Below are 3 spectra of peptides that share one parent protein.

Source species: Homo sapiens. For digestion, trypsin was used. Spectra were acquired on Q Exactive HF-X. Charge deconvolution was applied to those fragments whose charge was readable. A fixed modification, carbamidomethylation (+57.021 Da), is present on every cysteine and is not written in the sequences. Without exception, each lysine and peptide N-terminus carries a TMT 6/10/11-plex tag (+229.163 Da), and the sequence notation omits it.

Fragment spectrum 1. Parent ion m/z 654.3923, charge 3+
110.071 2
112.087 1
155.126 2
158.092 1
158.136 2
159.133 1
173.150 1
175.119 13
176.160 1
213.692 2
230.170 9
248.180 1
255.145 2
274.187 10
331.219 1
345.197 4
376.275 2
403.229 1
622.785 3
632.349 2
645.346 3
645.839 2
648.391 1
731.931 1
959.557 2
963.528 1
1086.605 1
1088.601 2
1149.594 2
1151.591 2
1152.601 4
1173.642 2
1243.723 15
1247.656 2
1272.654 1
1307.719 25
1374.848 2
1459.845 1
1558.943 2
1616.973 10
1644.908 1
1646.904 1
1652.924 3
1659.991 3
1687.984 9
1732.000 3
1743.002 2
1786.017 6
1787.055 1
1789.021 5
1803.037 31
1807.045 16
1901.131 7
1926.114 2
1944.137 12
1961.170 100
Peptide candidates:
1) DLEKQKEEVR (confidence 99%)
Peak identities:
110.071 2 ?
112.087 1 immonium R-NH3
155.126 2 ?
158.092 1 y(1)-NH3
158.136 2 ?
159.133 1 ?
173.150 1 ?
175.119 13 y(1)
176.160 1 ?
213.692 2 ?
230.170 9 cleaved tag
248.180 1 ?
255.145 2 ?
274.187 10 y(2)
331.219 1 ?
345.197 4 b(1)
376.275 2 ?
403.229 1 y(3)
622.785 3 ?
632.349 2 ?
645.346 3 ?
645.839 2 ?
648.391 1 parent-H2O^3
731.931 1 ?
959.557 2 ?
963.528 1 ?
1086.605 1 ?
1088.601 2 ?
1149.594 2 ?
1151.591 2 ?
1152.601 4 ?
1173.642 2 ?
1243.723 15 ?
1247.656 2 ?
1272.654 1 ?
1307.719 25 ?
1374.848 2 y(7)
1459.845 1 ?
1558.943 2 b(7)
1616.973 10 y(9)
1644.908 1 ?
1646.904 1 ?
1652.924 3 ?
1659.991 3 a(8)
1687.984 9 b(8)
1732.000 3 ?
1743.002 2 ?
1786.017 6 ?
1787.055 1 b(9)
1789.021 5 ?
1803.037 31 ?
1807.045 16 ?
1901.131 7 ?
1926.114 2 ?
1944.137 12 ?
1961.170 100 parent

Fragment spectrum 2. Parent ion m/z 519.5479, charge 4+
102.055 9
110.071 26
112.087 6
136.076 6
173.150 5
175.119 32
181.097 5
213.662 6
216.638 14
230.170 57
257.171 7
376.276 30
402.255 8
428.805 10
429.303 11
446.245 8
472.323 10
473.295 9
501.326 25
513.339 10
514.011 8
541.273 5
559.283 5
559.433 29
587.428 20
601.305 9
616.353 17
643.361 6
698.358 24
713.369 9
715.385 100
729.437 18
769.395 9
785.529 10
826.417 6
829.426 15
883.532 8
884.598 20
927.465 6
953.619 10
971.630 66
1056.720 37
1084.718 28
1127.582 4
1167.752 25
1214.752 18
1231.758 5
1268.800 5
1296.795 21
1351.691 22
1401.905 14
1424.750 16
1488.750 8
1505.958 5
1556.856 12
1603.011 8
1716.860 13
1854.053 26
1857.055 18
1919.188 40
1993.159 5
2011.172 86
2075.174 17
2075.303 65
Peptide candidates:
1) KPTVSIM[+15.9949]EPGETRR (confidence 99%)
Peak identities:
102.055 9 immonium E
110.071 26 ?
112.087 6 immonium R-NH3
136.076 6 ?
173.150 5 ?
175.119 32 y(1)
181.097 5 ?
213.662 6 ?
216.638 14 y(3)^2
230.170 57 cleaved tag
257.171 7 ?
376.276 30 ?
402.255 8 ?
428.805 10 ?
429.303 11 ?
446.245 8 ?
472.323 10 ?
473.295 9 ?
501.326 25 ?
513.339 10 ?
514.011 8 ?
541.273 5 int(PGETR)
559.283 5 ?
559.433 29 a(1)
587.428 20 b(1)
601.305 9 y(5)-NH3
616.353 17 ?
643.361 6 ?
698.358 24 y(6)-NH3
713.369 9 ?
715.385 100 y(6)
729.437 18 ?
769.395 9 ?
785.529 10 b(3)
826.417 6 y(7)-H2O
829.426 15 ?
883.532 8 ?
884.598 20 b(4)
927.465 6 y(8)-CH4SO
953.619 10 b(5)-H2O
971.630 66 b(5)
1056.720 37 a(6)
1084.718 28 b(6)
1127.582 4 y(10)-CH4SO
1167.752 25 b(7)-CH4SO
1214.752 18 ?
1231.758 5 b(7)
1268.800 5 ?
1296.795 21 b(8)-CH4SO
1351.691 22 ?
1401.905 14 ?
1424.750 16 y(13)-CH4SO
1488.750 8 y(13)
1505.958 5 ?
1556.856 12 ?
1603.011 8 ?
1716.860 13 ?
1854.053 26 ?
1857.055 18 ?
1919.188 40 ?
1993.159 5 ?
2011.172 86 ?
2075.174 17 parent
2075.303 65 ?

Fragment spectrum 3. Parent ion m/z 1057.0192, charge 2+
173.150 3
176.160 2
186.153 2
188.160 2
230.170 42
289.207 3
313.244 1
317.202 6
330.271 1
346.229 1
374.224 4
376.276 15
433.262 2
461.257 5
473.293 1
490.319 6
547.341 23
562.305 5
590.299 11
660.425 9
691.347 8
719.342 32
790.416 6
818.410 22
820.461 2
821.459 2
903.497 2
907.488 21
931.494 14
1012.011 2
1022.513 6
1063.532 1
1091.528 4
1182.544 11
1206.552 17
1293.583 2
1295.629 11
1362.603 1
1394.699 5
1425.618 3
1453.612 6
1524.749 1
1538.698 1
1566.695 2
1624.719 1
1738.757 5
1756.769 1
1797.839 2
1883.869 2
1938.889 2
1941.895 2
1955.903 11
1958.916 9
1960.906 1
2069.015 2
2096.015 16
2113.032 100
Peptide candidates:
1) SGSEEVLCDSCIGNK (confidence 99%)
Peak identities:
173.150 3 ?
176.160 2 ?
186.153 2 ?
188.160 2 ?
230.170 42 cleaved tag
289.207 3 a(1)
313.244 1 ?
317.202 6 b(1)
330.271 1 ?
346.229 1 a(2)
374.224 4 b(2)
376.276 15 y(1)
433.262 2 a(3)
461.257 5 b(3)
473.293 1 y(2)-NH3
490.319 6 y(2)
547.341 23 y(3)
562.305 5 a(4)
590.299 11 b(4)
660.425 9 y(4)
691.347 8 a(5)
719.342 32 b(5)
790.416 6 a(6)
818.410 22 b(6)
820.461 2 y(5)
821.459 2 ?
903.497 2 a(7)
907.488 21 y(6)
931.494 14 b(7)
1012.011 2 ?
1022.513 6 y(7)
1063.532 1 a(8)
1091.528 4 b(8)
1182.544 11 y(8)
1206.552 17 b(9)
1293.583 2 b(10)
1295.629 11 y(9)
1362.603 1 ?
1394.699 5 y(10)
1425.618 3 a(11)
1453.612 6 b(11)
1524.749 1 ?
1538.698 1 a(12)
1566.695 2 b(12)
1624.719 1 ?
1738.757 5 ?
1756.769 1 ?
1797.839 2 ?
1883.869 2 ?
1938.889 2 ?
1941.895 2 ?
1955.903 11 ?
1958.916 9 ?
1960.906 1 ?
2069.015 2 ?
2096.015 16 ?
2113.032 100 parent

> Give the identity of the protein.
Tripartite motif-containing protein 29 (TRIM29, Q14134).

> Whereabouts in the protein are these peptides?
KPTVSIMEPGETRR (137-150), SGSEEVLCDSCIGNK (166-180), DLEKQKEEVR (320-329).

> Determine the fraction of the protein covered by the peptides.
Coverage by residue: 39 of 588 (7%).